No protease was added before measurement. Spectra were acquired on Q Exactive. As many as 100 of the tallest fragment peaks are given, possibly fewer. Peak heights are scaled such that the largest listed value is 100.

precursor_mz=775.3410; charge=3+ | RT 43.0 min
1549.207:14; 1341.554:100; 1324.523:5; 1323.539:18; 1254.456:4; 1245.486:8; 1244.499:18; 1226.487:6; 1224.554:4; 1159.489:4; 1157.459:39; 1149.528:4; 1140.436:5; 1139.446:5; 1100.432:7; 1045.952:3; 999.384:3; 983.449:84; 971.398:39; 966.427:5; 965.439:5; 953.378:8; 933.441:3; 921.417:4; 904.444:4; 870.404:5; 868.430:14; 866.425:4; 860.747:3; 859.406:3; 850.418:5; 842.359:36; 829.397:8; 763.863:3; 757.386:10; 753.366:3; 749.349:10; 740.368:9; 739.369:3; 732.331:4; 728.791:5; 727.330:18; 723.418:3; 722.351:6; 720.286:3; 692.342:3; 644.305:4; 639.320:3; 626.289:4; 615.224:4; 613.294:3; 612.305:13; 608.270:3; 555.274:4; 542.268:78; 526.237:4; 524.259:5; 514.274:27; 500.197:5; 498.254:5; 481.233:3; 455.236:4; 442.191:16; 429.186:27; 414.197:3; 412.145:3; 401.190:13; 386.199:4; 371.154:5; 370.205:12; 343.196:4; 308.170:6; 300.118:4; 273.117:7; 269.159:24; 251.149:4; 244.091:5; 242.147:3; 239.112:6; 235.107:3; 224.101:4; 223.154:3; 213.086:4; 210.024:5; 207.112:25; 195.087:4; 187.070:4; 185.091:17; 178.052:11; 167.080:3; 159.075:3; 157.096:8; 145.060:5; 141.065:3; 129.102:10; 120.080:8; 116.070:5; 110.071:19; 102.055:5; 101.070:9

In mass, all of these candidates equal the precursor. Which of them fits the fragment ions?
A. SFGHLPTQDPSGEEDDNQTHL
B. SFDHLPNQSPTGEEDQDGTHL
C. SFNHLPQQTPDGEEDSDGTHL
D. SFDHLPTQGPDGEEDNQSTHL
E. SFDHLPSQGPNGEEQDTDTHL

Answer A: SFGHLPTQDPSGEEDDNQTHL. The b and y ions that match come to 19 for A, 7 for B, 4 for C, 7 for D and 5 for E.

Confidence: 0.99
Fragment assignments: 269.159 = y2, 370.205 = y3, 612.305 = y5, 727.330 = y6, 842.359 = y7, 971.398 = y8, 1100.432 = y9, 1157.459 = y10, 1244.499 = y11, 1341.554 = y12, 728.791 = y13++, 235.107 = b2, 429.186 = b4, 542.268 = b5, 639.320 = b6, 740.368 = b7, 868.430 = b8, 983.449 = b9, 1224.554 = b12, 251.149 = y2-H2O, 481.233 = y4-NH3, 953.378 = y8-H2O, 1139.446 = y10-H2O, 1140.436 = y10-NH3, 1226.487 = y11-H2O, 1323.539 = y12-H2O, 1324.523 = y12-NH3, 524.259 = b5-H2O, 722.351 = b7-H2O, 850.418 = b8-H2O, 965.439 = b9-H2O, 966.427 = b9-NH3, 1149.528 = b11-H2O, 207.112 = a2, 401.190 = a4, 514.274 = a5, 145.060 = int. SG, 157.096 = int. PS-CO, 159.075 = int. GE-CO, 167.080 = int. PS-H2O, 185.091 = int. PS, 187.070 = int. GE, 195.087 = int. GH, 213.086 = int. DP, 239.112 = int. TH, 244.091 = int. QD, 300.118 = int. DPS, 308.170 = int. GHL, 371.154 = int. PSGE, 442.191 = int. PTQD, 455.236 = int. FGHL, 500.197 = int. PSGEE, 615.224 = int. PSGEED, 101.070 = immonium Q, 102.055 = immonium E, 110.071 = immonium H, 120.080 = immonium F, 1245.486 = y11 M+1